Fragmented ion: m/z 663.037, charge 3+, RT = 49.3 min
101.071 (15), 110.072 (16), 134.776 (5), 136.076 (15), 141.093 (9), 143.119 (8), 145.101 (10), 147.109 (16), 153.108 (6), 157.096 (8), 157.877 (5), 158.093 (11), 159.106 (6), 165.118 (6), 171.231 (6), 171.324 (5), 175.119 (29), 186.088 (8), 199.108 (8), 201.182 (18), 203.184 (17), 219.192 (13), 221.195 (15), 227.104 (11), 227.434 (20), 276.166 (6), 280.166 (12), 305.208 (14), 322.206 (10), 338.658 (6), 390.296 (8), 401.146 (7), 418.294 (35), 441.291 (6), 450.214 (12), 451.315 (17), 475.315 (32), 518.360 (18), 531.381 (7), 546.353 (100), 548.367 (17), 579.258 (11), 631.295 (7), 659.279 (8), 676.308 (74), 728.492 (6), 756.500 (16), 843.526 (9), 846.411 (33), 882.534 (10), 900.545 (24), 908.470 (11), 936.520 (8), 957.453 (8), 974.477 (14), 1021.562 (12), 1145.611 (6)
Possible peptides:
  [+304.2054]-LGAPLSGLQGLPEC[+71.0371]TR (90%)
Modified residues: an iTRAQ 8-plex tag on the N-terminus and propionamide on C14
Calculated mass: 1986.0875 Da
Matched intensity: 61%
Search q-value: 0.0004
Source protein: PDZ and LIM domain protein 4 (PDLIM4, A0A452E8Y9)
Position in protein: 243-258
Species: Capra hircus
Neutral mass: 1986.089 Da
Residues the ladder does not order: P4-L5, G10-L11
Ions assigned:
ion	m/z
immonium Q	101.071
y1-17	158.093
y1	175.119
int(QG)	186.088
int(PE-28)	199.108
int(PE)	227.104
y2	276.166
y5^2	338.658
a1	390.296
int(PEC[+71.0371])	401.146
b1	418.294
y3	450.214
b2	475.315
a3	518.360
b3	546.353
y4	579.258
y5-17	659.279
y5	676.308
a5	728.492
b5	756.500
b6	843.526
y7	846.411
b7-18	882.534
b7	900.545
y8-17	957.453
y8	974.477

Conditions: Species of origin: Capra hircus. Proteolysis was carried out with trypsin. Spectra were acquired on Q Exactive HF.